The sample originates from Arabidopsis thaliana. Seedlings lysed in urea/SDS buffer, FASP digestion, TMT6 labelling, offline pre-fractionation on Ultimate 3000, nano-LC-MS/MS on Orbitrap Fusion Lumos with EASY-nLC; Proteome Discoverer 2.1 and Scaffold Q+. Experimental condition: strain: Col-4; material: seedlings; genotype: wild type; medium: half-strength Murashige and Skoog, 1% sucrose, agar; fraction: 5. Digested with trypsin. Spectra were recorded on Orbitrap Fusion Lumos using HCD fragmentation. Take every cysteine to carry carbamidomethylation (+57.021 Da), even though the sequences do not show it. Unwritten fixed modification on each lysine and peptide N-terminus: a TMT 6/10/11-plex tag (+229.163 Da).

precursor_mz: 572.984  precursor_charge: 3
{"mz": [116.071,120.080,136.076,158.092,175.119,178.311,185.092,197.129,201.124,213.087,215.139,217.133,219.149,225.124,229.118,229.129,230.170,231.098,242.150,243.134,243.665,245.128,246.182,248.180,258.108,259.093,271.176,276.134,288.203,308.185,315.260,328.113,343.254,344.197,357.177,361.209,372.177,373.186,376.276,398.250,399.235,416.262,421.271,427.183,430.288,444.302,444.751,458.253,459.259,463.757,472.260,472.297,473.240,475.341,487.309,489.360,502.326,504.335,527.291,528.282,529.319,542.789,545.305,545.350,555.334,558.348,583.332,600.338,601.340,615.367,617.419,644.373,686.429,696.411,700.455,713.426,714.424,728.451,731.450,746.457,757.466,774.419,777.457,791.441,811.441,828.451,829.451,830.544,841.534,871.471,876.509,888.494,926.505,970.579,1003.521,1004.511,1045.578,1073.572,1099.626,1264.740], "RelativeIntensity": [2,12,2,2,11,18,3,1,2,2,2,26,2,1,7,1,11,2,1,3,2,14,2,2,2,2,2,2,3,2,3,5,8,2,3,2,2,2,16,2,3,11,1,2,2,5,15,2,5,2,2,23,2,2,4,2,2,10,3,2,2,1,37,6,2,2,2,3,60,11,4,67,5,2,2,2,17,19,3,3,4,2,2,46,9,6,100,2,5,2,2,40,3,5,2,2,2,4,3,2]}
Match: LEELDPFVEQIR (prob. 99%)
Monoisotopic mass: 1715.9297 Da; Cleavages seen: 11 of 11; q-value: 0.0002; Measured neutral mass: 1715.930 Da
Fragment ions:
y1	175.119
y2	288.203
y3	416.262
y4	545.305
y5	644.373
y6	791.441
y7	888.494
y7 2+	444.751
y8	1003.521
b1	343.254
b2	472.297
b3	601.340
b4	714.424
b5	829.451
b6	926.505
b7	1073.572
y1-NH3	158.092
y2-NH3	271.176
y3-H2O	398.250
y3-NH3	399.235
y4-H2O	527.291
y4-NH3	528.282
y6-NH3	774.419
y7-NH3	871.471
b3-H2O	583.332
b4-H2O	696.411
b5-H2O	811.441
a1	315.260
a2	444.302
a4	686.429
a7	1045.578
int DP-CO	185.092
int LD-CO	201.124
int DP	213.087
int EL-CO	215.139
int PF-CO	217.133
int EL-H2O	225.124
int LD	229.118
int EE-CO	231.098
int QI	242.150
int EL	243.134
int PF	245.128
int EQ	258.108
int EE	259.093
int PFV	344.197
int VEQ	357.177
int EEL	372.177
int LDPF	473.240
immonium F	120.080
whole tag	230.170